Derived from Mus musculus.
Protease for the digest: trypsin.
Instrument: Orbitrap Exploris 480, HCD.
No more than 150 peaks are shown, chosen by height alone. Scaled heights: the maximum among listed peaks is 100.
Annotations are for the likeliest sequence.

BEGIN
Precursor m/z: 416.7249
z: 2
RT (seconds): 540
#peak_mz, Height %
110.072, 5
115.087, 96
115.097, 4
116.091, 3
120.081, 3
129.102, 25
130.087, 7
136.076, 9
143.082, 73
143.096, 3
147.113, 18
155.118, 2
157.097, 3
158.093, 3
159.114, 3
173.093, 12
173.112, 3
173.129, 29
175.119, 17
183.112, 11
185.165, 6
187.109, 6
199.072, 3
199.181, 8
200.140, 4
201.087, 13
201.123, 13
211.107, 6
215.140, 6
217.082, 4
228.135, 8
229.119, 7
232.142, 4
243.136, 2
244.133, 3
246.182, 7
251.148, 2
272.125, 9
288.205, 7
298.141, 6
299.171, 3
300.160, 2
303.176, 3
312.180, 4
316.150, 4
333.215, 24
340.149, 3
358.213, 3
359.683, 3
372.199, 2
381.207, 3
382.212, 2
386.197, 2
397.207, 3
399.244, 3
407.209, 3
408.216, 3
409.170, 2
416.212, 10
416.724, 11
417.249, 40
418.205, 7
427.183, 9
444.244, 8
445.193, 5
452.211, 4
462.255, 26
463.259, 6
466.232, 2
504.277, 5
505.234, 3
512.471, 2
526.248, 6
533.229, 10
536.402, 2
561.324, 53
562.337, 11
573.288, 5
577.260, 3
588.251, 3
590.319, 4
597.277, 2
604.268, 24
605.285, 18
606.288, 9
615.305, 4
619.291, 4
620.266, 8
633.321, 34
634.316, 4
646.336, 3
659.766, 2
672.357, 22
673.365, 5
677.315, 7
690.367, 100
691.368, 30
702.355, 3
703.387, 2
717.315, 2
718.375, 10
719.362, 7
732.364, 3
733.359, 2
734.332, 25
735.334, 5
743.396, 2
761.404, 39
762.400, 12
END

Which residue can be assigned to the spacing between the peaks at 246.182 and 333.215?
The gap is 87.033, which matches serine (S), residue mass 87.032.

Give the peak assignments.
y1 +K 147.113
y2 +V 246.182
y3 +S 333.215
y4 +E 462.255
y5 +V 561.324
y6 +E 690.367
y7 +A 761.404
y7^2 381.207
b2 +AA 143.082
b3 +E 272.125
y1-H2O 129.102
y1-NH3 130.087
y4-H2O 444.244
y6-H2O 672.357
y7-H2O 743.396
y7-H2O^2 372.199
a2 115.087
a3 244.133
precursor^2 416.724
int SV-CO 159.114
int AE-CO 173.093
int SV 187.109
int ES-H2O 199.072
int AE 201.087
int EV-CO 201.123
int EV-H2O 211.107
int ES 217.082
int EV 229.119
int VES-H2O 298.141
int VES 316.150
int EVES 445.193
a2 13C 116.091
y4 13C 463.259
y6-H2O 13C 673.365
y6 13C 691.368

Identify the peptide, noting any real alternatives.
* AAEVESVK	99%

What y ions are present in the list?
y1, y2, y3, y4, y5, y6 and y7.

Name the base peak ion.
The peak at m/z 690.367 is y6: the last 6 residues (EVESVK), charge 1+.